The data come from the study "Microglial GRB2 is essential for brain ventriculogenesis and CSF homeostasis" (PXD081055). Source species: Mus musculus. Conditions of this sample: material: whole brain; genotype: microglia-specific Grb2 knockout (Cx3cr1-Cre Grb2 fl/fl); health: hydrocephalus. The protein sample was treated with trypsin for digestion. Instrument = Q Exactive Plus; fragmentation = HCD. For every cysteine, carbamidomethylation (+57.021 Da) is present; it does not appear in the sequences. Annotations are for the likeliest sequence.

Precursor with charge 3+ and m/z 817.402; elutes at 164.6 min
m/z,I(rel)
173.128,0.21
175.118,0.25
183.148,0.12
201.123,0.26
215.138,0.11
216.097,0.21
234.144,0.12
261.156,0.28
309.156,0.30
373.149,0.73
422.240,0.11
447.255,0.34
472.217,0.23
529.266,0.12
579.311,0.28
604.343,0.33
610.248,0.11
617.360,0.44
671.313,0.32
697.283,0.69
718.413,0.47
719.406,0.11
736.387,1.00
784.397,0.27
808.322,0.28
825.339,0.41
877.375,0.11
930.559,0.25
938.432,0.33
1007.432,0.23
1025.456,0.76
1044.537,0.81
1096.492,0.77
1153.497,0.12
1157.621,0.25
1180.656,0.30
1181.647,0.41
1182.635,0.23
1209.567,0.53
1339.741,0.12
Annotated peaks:
ion	m/z
y2	234.14
y5	610.25
y6	697.28
y7	825.34
y8	938.43
y9	1025.46
y10	1096.49
y11	1209.57
b3	373.15
b4	472.22
b6	671.31
b7	784.40
internal-SL-CO	173.13
internal-SL	201.12
internal-SQ	216.10
Rank 1: DAWVQAIESQILASLQSCESSK 99%
Modified residues: only the fixed ones; Molecular formula: C104H168N28O38S; Bond coverage: 12 of 21; Protein: Arf-GAP with GTPase, ANK repeat and PH domain-containing protein 1 (Agap1, Q8BXK8); Position in protein: 577-598; Residues the ladder does not order: D1-W3, Q5-A6, E8-I11, C18-S20, S21-K22